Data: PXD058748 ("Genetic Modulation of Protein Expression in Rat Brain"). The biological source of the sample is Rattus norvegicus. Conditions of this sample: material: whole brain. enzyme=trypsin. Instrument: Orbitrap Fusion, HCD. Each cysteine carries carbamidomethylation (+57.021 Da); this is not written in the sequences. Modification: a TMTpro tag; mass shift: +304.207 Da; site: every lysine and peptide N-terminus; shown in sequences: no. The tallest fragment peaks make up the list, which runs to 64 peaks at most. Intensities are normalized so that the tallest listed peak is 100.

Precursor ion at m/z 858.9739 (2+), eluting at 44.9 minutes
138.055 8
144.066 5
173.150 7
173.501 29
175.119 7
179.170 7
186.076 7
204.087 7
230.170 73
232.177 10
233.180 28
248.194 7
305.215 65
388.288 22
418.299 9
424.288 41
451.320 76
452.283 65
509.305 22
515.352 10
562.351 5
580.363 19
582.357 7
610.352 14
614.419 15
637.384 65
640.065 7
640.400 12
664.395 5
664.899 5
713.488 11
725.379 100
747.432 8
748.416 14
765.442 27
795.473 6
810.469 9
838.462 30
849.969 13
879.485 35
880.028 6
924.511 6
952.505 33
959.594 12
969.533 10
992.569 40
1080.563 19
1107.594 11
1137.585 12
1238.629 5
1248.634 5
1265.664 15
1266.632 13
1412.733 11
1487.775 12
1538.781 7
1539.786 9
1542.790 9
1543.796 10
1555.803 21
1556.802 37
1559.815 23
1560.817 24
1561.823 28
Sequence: FGTDLNQGEK
Est. probability: 99%
Alternative assignments: none
Modified residues: only the fixed ones; Chemical formula: C63[13C]14H123N15[15N]4O24; Explained intensity: 59%; Backbone bonds with an ion: 9 of 9; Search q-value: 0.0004; Observed mass: 1715.933 Da; Order taken from the database: none
Explained peaks:
138.055 8 unknown
144.066 5 unknown
173.150 7 unknown
173.501 29 unknown
175.119 7 unknown
179.170 7 unknown
186.076 7 unknown
204.087 7 unknown
230.170 73 unknown
232.177 10 unknown
233.180 28 unknown
248.194 7 unknown
305.215 65 intact tag
388.288 22 unknown
418.299 9 unknown
424.288 41 a1
451.320 76 y1
452.283 65 b1
509.305 22 b2
515.352 10 unknown
562.351 5 y2-H2O
580.363 19 y2
582.357 7 a3
610.352 14 b3
614.419 15 unknown
637.384 65 y3
640.065 7 unknown
640.400 12 unknown
664.395 5 unknown
664.899 5 unknown
713.488 11 unknown
725.379 100 b4
747.432 8 y4-H2O
748.416 14 y4-NH3
765.442 27 y4
795.473 6 unknown
810.469 9 a5
838.462 30 b5
849.969 13 prec-H2O^2
879.485 35 y5
880.028 6 unknown
924.511 6 a6
952.505 33 b6
959.594 12 unknown
969.533 10 unknown
992.569 40 y6
1080.563 19 b7
1107.594 11 y7
1137.585 12 b8
1238.629 5 a9
1248.634 5 unknown
1265.664 15 y9
1266.632 13 b9
1412.733 11 unknown
1487.775 12 unknown
1538.781 7 unknown
1539.786 9 unknown
1542.790 9 unknown
1543.796 10 unknown
1555.803 21 unknown
1556.802 37 unknown
1559.815 23 unknown
1560.817 24 unknown
1561.823 28 unknown